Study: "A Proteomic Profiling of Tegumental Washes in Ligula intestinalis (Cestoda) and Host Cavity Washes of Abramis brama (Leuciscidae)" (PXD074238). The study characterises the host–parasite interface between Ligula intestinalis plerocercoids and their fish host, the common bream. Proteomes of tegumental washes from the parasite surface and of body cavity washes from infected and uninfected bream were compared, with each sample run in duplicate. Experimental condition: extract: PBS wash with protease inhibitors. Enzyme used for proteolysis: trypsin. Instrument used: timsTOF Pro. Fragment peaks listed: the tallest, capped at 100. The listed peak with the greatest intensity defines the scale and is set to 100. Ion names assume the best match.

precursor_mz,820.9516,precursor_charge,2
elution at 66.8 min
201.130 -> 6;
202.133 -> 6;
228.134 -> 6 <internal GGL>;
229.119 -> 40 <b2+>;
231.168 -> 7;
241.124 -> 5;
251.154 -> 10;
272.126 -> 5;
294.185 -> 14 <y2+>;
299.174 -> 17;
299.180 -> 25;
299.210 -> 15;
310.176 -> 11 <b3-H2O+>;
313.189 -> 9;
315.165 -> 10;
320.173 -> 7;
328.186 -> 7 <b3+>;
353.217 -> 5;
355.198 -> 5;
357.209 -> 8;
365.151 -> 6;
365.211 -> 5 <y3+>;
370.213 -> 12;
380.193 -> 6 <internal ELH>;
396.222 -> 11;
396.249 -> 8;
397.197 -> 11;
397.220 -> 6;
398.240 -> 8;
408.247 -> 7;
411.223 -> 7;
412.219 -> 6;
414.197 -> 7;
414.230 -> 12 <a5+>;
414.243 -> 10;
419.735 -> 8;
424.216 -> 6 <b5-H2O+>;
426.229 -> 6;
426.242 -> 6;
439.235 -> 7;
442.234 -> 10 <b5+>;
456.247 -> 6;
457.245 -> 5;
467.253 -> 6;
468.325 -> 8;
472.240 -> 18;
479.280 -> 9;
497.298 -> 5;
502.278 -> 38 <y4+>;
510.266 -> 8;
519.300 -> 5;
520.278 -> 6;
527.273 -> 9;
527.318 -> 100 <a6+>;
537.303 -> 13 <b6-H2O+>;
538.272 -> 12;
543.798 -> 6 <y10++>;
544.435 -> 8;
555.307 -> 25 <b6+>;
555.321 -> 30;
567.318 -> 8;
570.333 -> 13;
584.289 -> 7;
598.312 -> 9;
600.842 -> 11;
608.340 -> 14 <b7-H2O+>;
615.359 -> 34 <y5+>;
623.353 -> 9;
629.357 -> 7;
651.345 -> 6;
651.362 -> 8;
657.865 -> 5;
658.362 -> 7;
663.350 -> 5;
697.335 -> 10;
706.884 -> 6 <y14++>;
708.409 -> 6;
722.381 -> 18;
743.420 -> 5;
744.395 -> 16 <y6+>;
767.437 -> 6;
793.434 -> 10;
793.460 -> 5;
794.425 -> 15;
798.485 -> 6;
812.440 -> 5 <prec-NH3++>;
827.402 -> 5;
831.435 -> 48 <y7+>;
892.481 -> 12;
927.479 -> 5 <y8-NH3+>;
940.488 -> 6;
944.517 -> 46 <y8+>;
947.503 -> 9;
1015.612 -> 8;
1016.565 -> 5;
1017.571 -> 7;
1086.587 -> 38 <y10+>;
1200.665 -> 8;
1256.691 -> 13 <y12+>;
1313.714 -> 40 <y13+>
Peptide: DLVGGLAALSELHAFK, very high, 99%
Molecular formula: C75H121N19O22
Calculated monoisotopic mass: 1639.8934 Da
Bonds covered: 12 of 15
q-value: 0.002
Neutral mass: 1639.889 Da
Cleavage: one end was not made by the enzyme